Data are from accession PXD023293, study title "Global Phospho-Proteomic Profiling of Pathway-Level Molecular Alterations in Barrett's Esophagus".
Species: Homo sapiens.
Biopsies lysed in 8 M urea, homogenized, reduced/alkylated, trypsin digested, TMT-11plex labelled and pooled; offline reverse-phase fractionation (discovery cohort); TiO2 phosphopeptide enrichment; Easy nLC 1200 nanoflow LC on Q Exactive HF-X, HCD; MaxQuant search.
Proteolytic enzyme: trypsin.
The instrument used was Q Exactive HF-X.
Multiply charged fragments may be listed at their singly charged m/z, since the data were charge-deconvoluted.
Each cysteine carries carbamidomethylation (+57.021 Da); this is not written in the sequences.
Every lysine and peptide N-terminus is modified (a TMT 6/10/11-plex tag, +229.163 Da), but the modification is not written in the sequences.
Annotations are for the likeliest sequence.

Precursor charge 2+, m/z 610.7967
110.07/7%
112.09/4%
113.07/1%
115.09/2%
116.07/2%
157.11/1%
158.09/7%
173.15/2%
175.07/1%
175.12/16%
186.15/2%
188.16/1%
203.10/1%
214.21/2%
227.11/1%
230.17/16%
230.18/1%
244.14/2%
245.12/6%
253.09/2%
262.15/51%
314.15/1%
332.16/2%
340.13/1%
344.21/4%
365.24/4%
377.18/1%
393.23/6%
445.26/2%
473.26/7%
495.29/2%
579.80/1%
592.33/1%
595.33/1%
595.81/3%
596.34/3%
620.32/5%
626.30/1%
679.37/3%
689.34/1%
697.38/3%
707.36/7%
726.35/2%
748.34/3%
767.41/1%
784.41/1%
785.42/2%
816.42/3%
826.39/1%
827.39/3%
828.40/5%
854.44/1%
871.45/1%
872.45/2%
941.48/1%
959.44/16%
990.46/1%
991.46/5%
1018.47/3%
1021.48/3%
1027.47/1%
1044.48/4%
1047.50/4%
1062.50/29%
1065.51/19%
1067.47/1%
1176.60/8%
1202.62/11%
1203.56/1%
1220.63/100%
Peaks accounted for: 175.12 y1; 262.15 y2; 377.18 y3; 748.34 y6; 344.21 b1; 473.26 b2; 620.32 b3; 707.36 b4; 959.44 b6; 157.11 y1-H2O; 158.09 y1-NH3; 244.14 y2-H2O; 245.12 y2-NH3; 689.34 b4-H2O; 827.39 b5-NH3; 445.26 a2; 592.33 a3; 679.37 a4; 340.13 internal SHD; 110.07 imm(H); 112.09 imm(R-NH3); 230.17 whole tag
Peptide call: NEFSHDSR, near certain, 99%
Mods: only the fixed ones
Formula: C48[13C]4H78N15[15N]O18
Matched intensity: 39%
Backbone bonds with an ion: 7 of 7
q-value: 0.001
Source protein: Ras-related protein Rab-25 (RAB25, P57735)
Residues: 35-42
Species: Homo sapiens
Neutral mass: 1219.579 Da